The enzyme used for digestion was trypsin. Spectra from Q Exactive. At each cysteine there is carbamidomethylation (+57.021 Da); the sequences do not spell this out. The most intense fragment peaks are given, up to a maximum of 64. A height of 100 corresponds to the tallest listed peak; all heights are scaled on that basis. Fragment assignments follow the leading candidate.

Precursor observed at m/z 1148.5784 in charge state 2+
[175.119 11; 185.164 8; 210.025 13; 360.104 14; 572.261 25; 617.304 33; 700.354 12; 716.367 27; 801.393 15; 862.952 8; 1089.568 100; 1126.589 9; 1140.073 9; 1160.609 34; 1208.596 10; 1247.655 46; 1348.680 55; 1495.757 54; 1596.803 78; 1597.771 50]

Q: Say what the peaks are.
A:
175.12	y1
617.30	y6
716.37	y7
1089.57	y10
1160.61	y11
1247.66	y12
1348.68	y13
1495.76	y14
1596.80	y15
862.95	y16^2+
572.26	b5
700.35	b6
801.39	b7
185.16	a2
1140.07	precursor-NH3^2+
360.10	internal DDE

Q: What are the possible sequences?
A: IVDDEKTFTSAPYIVAGNAER, 99%

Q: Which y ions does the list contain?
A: y1, y6, y7, y10, y11, y12, y13, y14, y15 and y16.